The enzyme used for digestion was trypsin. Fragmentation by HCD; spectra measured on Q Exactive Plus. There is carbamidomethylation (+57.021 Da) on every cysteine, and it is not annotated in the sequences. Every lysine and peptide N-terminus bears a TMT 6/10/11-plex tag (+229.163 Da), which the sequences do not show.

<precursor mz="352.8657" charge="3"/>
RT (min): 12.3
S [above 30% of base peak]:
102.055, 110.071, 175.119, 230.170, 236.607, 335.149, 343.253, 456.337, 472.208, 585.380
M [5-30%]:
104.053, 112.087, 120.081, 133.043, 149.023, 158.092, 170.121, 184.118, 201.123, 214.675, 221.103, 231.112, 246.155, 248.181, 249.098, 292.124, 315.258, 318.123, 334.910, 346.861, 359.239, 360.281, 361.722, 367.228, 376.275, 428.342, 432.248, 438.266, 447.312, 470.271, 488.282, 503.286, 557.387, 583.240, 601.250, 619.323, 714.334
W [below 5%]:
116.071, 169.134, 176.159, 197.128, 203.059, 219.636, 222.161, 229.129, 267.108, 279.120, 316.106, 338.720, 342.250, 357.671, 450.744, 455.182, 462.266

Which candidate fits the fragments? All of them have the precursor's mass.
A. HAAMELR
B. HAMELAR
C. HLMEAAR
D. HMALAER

Answer: B
The b and y ion matches total 6 for A, 9 for B, 4 for C and 4 for D.

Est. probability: 99%
Annotation:
mz,ion
102.06,imm. E
104.05,imm. M
110.07,imm. H
112.09,imm. R-NH3
158.09,y1-NH3
175.12,y1
184.12,b1^2
219.64,b2^2
229.13,y2-NH3
230.17,tag ion
246.16,y2
346.86,p-H2O^3
359.24,y3
367.23,b1
438.27,b2
470.27,y4-H2O
488.28,y4
619.32,y5